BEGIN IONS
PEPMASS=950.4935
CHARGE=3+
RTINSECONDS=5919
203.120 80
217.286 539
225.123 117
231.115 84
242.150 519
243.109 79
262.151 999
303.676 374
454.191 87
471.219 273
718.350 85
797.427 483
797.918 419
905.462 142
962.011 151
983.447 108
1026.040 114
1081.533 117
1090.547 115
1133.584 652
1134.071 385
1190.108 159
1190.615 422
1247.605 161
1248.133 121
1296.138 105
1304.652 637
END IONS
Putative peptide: LQNDLSQQLTDLREVLHQNLNDSR
Match confidence: very likely
Elemental formula: C118H197N39O43
Theoretical neutral mass: 2848.4427 Da
Precursor mass error: +5.6 ppm
Backbone bonds with an ion: 10 of 23
Residues whose order the peaks leave open: L1-Q2, N3-D4, S6-Q7, T10-D11, L12-L16, H17-Q18, N19-D22, S23-R24
Fragment assignments: b_2-NH3 = 225.123; b_2 = 242.150; internal QN = 243.109; y_2 = 262.151; b_4-NH3 = 454.191; b_4 = 471.219; y_6 = 718.350; y_13++ = 797.427; y_15++ = 905.462; y_16++ = 962.011; y_8 = 983.447; y_17++ = 1026.040; y_18-NH3++ = 1081.533; y_19++ = 1133.584; y_20++ = 1190.108; y_20++ 13C = 1190.615; y_22-NH3++ = 1296.138; y_22++ = 1304.652

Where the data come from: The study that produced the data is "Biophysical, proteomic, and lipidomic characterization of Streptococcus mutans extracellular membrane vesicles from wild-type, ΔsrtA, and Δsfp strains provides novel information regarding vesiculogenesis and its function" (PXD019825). The material is from Streptococcus mutans serotype C. The sample: material: cytoplasmic membrane; medium: Terleckyj defined medium; genotype: wild type. The sample was digested using trypsin. Note that the instrument was Q Exactive HF.